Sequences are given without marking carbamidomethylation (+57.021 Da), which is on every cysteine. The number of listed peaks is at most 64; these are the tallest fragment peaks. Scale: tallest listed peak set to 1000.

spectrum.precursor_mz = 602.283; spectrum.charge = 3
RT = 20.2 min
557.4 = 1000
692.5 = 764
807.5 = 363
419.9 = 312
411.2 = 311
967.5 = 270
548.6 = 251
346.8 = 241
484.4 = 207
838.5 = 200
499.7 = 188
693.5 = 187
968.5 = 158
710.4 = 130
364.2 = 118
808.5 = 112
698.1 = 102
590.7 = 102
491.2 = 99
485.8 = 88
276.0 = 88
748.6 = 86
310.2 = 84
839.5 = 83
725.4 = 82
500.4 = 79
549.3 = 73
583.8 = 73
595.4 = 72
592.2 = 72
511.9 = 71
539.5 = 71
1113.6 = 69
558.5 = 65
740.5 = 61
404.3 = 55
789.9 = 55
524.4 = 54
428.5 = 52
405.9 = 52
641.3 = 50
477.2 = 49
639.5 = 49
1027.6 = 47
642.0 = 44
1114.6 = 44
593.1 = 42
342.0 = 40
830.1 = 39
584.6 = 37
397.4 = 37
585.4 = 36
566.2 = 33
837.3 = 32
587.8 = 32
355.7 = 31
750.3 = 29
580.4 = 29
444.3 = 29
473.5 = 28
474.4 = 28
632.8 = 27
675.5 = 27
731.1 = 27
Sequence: ILHCDAQCDPALTYK 99%
Formula: C77H121N21O25S2
Share of listed intensity explained: 76%
Cleavages seen: 11 of 14
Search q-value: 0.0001
Species: Trypanosoma brucei
Fragment ions:
310.2,y2
411.2,y3
595.4,y5
692.5,y6
807.5,y7
404.3,y7++
967.5,y8
484.4,y8++
583.8,y10++
789.9,y13++
364.2,b3
639.5,b5
710.4,b6
355.7,b6++
838.5,b7
419.9,b7++
499.7,b8++
1113.6,b9
557.4,b9++
698.1,b12++
748.6,b13++
830.1,b14++
346.8,y6++ or b6-H2O++
548.6,y9++ or b9-H2O++
693.5,y6 13C
808.5,y7 13C
839.5,b7 13C
968.5,y8 13C
1114.6,b9 13C

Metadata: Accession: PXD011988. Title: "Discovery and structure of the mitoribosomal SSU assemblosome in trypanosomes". Taxonomy: Trypanosoma brucei brucei TREU927. Experimental condition: strain: TREU927; material: affinity-purified mitoribosomal small subunit assembly intermediate. Protease for the digest: trypsin. Measurements were performed with LTQ Orbitrap Elite as the instrument. Fragment tolerance: 0.5 m/z.